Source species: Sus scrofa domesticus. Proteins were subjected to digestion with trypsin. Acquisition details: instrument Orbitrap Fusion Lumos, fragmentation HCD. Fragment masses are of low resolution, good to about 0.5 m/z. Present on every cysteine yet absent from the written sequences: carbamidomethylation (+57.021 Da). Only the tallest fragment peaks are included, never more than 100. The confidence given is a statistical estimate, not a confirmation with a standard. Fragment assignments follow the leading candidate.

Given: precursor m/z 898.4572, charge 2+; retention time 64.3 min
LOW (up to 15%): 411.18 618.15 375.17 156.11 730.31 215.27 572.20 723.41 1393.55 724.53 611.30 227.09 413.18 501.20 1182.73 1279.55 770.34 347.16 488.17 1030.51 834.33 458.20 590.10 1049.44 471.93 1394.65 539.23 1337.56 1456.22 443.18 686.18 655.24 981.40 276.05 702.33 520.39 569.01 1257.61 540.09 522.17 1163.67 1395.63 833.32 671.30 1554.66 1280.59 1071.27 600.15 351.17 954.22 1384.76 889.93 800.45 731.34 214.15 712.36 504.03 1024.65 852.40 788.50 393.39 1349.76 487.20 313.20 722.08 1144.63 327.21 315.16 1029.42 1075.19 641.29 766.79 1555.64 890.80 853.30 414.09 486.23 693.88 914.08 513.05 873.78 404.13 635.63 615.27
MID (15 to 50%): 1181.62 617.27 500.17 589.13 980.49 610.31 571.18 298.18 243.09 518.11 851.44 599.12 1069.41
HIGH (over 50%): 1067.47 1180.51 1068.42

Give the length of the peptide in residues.
17 residues in total.

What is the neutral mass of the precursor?
1794.900 Da = 2 × (m/z − 1.00728).

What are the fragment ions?
156.11 -> y1; 227.09 -> y2; 298.18 -> y3; 411.18 -> y4; 539.23 -> y5; 610.31 -> y6; 723.41 -> y7; 851.44 -> y8; 980.49 -> y9; 1067.47 -> y10; 1180.51 -> y11; 1279.55 -> y12; 243.09 -> b2; 1257.61 -> b12; 522.17 -> y5-NH3; 1049.44 -> y10-H2O; 443.18 -> b4-NH3; 375.17 -> a3; 834.33 -> y8-NH3 or y16^2+; 611.30 -> y6 isotope; 852.40 -> y8 isotope; 981.40 -> y9 isotope; 1068.42 -> y10 isotope; 1181.62 -> y11 isotope; 1280.59 -> y12 isotope

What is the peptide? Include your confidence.
ELCGGVISEQIAQLAAH (0.99)

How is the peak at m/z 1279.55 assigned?
Ion: y12. m/z: 1279.55. Corresponds to the last 12 residues (VISEQIAQLAAH), charge 1+.

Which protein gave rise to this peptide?
Collagen type IX alpha 3 chain (COL9A3, A0A8D1N974), residues 527 to 543 (other genes whose proteins hold it: 2).

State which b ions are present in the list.
b2 and b12.

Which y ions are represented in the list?
y1, y2, y3, y4, y5, y6, y7, y8, y9, y10, y11 and y12.